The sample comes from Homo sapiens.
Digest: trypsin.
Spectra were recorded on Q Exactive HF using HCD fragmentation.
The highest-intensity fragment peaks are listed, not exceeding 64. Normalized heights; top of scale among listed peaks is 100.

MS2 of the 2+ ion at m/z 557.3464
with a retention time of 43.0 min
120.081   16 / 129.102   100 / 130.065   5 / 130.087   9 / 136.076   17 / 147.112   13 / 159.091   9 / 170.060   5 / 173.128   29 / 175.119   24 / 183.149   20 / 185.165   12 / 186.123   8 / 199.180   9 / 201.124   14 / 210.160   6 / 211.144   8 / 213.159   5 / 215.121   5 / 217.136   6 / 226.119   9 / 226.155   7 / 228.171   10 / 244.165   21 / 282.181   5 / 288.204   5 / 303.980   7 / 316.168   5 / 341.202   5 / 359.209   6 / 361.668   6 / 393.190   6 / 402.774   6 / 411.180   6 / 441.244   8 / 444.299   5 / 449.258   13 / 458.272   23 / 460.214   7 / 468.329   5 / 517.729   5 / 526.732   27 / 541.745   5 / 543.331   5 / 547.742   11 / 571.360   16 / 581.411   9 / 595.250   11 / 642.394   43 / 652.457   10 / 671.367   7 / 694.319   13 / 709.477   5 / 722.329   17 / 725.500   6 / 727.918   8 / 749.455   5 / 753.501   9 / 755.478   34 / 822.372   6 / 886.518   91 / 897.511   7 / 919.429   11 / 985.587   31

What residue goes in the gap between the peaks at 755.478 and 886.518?
Observed difference: 131.040. Matching residue: methionine (M). Residue mass: 131.040.

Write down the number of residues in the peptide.
10 residues in total.

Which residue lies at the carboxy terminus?
The residue is arginine (R).

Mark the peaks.
175.119  y1
210.160  b2-H2O
211.144  b2-NH3
228.171  b2
282.181  internal ALP
316.168  internal MLA
341.202  b3-H2O
359.209  b3
441.244  y4-NH3
458.272  y4
543.331  b5
571.360  y5
642.394  y6
755.478  y7
886.518  y8
985.587  y9

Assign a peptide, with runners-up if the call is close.
KVMLALPSVR 99%